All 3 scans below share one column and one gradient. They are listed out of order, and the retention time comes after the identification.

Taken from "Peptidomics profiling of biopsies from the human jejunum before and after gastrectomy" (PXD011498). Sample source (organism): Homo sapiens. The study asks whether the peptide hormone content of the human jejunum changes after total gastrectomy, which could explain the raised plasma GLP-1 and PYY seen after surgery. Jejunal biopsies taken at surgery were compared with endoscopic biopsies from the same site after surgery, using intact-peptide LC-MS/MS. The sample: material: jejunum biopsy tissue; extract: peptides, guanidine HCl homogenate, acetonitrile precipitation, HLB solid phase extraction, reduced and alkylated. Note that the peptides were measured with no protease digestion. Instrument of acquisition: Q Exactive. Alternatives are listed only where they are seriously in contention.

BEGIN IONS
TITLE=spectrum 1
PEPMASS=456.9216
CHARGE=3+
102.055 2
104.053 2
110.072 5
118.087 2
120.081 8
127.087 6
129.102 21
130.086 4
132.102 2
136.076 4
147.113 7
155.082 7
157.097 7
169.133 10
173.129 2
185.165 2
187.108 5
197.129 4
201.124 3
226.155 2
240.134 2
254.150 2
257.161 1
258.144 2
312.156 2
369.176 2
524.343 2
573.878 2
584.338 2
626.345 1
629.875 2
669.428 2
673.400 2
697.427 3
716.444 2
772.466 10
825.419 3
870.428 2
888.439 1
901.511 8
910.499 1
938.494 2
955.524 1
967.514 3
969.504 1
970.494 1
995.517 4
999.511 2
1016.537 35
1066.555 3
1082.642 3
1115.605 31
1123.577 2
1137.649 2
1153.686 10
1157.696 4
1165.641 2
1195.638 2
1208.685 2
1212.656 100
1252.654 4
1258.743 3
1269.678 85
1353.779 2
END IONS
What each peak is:
- y1, 147.113
- y5, 673.400
- y6, 772.466
- y7, 901.511
- y8, 1016.537
- y9, 1115.605
- y10, 1212.656
- y11, 1269.678
- b2, 157.097
- b3, 254.150
- y1-NH3, 130.086
- y2-H2O, 257.161
- y2-NH3, 258.144
- y8-NH3, 999.511
- y10-NH3, 1195.638
- y11-NH3, 1252.654
- a2, 129.102
- a3, 226.155
- GP-CO internal, 127.087
- GP internal, 155.082
- PV-CO internal, 169.133
- PV internal, 197.129
- PVD internal, 312.156
- GPVD internal, 369.176
- Imm-E, 102.055
Putative peptide: VGPVDEVRELQK [99%]
RT (min): 39.1

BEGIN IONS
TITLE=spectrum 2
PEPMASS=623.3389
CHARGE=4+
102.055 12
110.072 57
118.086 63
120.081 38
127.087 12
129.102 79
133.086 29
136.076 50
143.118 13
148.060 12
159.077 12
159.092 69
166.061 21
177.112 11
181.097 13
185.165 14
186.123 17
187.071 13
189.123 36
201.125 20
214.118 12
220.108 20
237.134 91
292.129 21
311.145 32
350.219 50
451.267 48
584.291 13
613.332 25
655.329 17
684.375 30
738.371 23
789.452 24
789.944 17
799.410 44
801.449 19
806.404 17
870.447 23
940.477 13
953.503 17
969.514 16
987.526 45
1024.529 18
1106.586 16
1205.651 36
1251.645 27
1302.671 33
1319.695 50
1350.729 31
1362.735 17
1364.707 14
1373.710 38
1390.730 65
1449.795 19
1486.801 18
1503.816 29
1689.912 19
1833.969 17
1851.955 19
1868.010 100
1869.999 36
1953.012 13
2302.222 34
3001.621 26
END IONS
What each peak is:
- y1, 118.086
- y2, 189.123
- y8, 801.449
- y9, 987.526
- b2, 237.134
- b3, 350.219
- b4, 451.267
- b7, 806.404
- b10, 1106.586
- b11, 1205.651
- b12, 1319.695
- b13, 1390.730
- b14, 1503.816
- b21, 2302.222
- y9-H2O, 969.514
- y13-NH3++, 684.375
- b12-NH3, 1302.671
- b13-NH3, 1373.710
- b14-NH3, 1486.801
- a13, 1362.735
- DA-CO internal, 159.077
- GK internal, 186.123
- DA internal, 187.071
- VN internal, 214.118
- Imm-E, 102.055
- Imm-H, 110.072
- Imm-W, 159.092
Putative peptide: VHLTPEEKTAVNALWGKVNVDAV [99%]
RT (min): 54.9

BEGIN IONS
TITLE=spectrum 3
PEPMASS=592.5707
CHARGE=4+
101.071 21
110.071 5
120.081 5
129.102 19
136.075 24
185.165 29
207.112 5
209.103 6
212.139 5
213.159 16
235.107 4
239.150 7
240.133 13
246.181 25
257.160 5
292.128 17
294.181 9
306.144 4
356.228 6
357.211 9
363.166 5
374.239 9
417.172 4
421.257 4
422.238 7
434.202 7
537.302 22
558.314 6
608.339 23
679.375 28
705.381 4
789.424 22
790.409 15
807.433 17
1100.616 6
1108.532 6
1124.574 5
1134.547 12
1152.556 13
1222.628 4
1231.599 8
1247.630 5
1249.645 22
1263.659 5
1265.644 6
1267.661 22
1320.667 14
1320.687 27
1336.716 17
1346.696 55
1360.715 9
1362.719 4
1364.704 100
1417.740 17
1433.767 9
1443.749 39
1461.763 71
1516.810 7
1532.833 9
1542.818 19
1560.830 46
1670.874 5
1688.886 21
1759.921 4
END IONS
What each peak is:
- y2, 246.181
- y3, 374.239
- y4, 537.302
- y5, 608.339
- y6, 679.375
- y7, 807.433
- y10, 1100.616
- b2, 213.159
- b4, 421.257
- b5, 558.314
- b6, 705.381
- b11, 1267.661
- b12, 1364.704
- b13, 1461.763
- b14, 1560.830
- b15, 1688.886
- b16, 1759.921
- y3-H2O, 356.228
- y3-NH3, 357.211
- y7-NH3, 790.409
- b11-H2O, 1249.645
- b12-H2O, 1346.696
- b13-H2O, 1443.749
- b14-H2O, 1542.818
- b15-H2O, 1670.874
- a2, 185.165
- a12, 1336.716
- a13, 1433.767
- a14, 1532.833
- AY-CO internal, 207.112
- AH internal, 209.103
- AY internal, 235.107
- QK internal, 257.160
- YQ internal, 292.128
- PPV internal, 294.181
- AAY internal, 306.144
- AYQ internal, 363.166
- PPVQ internal, 422.238
- QAAY internal, 434.202
- Imm-Q, 101.071
- Imm-H, 110.071
- Imm-F, 120.081
- Imm-Y, 136.075
Putative peptide: VLAHHFGKEFTPPVQAAYQKV [99%]
RT (min): 39.6